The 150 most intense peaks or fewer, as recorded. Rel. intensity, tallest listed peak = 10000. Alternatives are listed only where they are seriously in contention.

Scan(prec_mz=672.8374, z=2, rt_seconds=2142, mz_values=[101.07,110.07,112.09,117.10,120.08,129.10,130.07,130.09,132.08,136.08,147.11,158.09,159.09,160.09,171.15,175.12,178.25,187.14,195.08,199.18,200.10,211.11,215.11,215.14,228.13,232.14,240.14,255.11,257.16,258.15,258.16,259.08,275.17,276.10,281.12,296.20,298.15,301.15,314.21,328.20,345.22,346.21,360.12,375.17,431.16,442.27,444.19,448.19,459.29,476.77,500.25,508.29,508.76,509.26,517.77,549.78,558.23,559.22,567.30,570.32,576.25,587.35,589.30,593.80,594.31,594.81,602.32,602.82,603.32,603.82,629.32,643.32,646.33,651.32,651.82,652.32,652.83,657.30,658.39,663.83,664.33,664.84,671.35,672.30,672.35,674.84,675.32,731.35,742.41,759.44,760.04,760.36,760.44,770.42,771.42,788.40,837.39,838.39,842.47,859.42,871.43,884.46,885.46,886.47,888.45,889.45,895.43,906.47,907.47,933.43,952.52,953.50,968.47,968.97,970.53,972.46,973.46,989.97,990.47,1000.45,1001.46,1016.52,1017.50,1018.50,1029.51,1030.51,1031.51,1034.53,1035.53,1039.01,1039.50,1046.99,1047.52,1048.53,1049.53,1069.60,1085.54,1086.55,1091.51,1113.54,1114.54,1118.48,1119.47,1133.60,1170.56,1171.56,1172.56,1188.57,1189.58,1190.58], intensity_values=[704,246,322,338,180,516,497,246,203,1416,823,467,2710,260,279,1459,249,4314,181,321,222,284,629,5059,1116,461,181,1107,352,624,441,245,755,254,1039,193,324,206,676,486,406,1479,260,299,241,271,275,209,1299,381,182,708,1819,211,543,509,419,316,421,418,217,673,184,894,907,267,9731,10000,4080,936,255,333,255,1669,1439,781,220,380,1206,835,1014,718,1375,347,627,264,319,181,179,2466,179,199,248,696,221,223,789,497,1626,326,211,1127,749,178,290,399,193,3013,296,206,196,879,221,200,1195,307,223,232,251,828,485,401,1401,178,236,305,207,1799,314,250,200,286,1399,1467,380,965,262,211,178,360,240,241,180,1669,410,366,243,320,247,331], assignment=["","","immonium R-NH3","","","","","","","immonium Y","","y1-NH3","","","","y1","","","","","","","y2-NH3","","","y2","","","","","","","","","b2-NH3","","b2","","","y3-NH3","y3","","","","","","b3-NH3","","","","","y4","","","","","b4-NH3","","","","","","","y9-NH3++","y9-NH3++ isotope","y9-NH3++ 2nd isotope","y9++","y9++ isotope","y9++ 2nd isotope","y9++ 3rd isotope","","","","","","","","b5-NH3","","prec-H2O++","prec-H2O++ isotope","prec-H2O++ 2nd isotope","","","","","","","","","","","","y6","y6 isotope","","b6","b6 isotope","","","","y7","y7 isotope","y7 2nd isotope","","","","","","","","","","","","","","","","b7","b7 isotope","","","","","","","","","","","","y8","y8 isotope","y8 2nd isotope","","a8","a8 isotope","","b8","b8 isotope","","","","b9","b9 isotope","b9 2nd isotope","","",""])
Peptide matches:
1. [+26.0157]-DRYNVYYLGR - 80%
Observed mass: 1343.660 Da

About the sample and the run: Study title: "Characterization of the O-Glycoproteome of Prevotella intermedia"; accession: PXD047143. The sample under study is from Prevotella intermedia ATCC 25611 = DSM 20706. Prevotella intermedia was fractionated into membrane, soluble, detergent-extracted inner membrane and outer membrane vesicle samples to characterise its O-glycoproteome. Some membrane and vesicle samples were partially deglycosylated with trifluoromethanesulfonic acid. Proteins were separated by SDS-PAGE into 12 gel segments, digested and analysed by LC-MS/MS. The sample: strain: ATCC 25611. The proteins underwent trypsin digestion. Instrument = Orbitrap Fusion Lumos.